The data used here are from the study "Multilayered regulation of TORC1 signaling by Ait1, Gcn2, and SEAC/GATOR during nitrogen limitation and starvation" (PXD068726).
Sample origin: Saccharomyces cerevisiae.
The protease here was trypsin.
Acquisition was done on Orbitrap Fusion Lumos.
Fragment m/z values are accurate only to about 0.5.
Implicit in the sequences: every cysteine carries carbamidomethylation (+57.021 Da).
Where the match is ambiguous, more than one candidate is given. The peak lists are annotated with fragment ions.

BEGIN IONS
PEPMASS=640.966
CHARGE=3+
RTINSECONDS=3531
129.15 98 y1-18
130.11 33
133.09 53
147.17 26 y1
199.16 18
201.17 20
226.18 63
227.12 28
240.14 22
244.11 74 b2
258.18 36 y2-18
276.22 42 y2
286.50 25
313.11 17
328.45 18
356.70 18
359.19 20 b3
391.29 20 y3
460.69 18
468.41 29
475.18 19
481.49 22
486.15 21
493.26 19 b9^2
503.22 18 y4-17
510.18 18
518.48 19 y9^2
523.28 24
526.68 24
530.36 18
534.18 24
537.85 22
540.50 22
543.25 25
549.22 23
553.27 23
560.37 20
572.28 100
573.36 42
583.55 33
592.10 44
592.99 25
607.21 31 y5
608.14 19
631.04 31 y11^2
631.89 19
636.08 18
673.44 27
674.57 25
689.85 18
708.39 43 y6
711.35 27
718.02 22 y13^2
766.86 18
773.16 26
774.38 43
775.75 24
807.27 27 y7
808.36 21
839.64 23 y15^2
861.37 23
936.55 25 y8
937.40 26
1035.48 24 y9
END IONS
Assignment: DQDQSSPKVEVTSEDEK
Assignment confidence: 99%
Modified residues: none
Chemical formula: C77H125N21O36
Bond coverage: 12 of 16
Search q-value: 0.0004
Protein: 3-isopropylmalate dehydratase (LEU1, P07264)
Protein positions: 483-499
Precursor neutral mass: 1919.876 Da
Order not shown by the fragments: D1-Q2, P7-K8, S13-E14